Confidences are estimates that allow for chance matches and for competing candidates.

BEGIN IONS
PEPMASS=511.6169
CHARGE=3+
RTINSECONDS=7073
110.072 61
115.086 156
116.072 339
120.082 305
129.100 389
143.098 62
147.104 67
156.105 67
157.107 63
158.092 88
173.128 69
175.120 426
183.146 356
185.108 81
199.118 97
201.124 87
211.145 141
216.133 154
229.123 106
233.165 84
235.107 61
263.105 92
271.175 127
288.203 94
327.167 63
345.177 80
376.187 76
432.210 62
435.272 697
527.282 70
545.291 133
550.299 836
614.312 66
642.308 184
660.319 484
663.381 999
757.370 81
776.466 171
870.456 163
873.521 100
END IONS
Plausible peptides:
#1 SKESLDPLLDFLR (high, 99%)
Mods: none
Elemental formula: C69H113N17O22
Mass error: +2.8 ppm
Share of listed intensity explained: 74%
Bond coverage: 11 of 12
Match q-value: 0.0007
Measured neutral mass: 1531.829 Da
Order not shown by the fragments: S1-K2
Marked peaks: imm F at 120.08; y1-H2O at 157.11; y1-NH3 at 158.09; internal SL-CO at 173.13; y1 at 175.12; internal SL at 201.12; internal PL at 211.15; b2 at 216.13; y2-NH3 at 271.18; y2 at 288.20; b3-H2O at 327.17; b3 at 345.18; internal LDF at 376.19; b4 at 432.21; y3 at 435.27; b5-H2O at 527.28; b5 at 545.29; y4 at 550.30; b11-H2O++ at 614.31; b6-H2O at 642.31; b6 at 660.32; y5 at 663.38; b7 at 757.37; y6 at 776.47; b8 at 870.46; y7 at 873.52

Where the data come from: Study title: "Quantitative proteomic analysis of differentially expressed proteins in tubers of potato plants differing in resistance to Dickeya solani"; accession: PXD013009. organism=Solanum tuberosum. The sample: material: tuber tissue. Digestion was done with trypsin. Acquisition instrument: Q Exactive.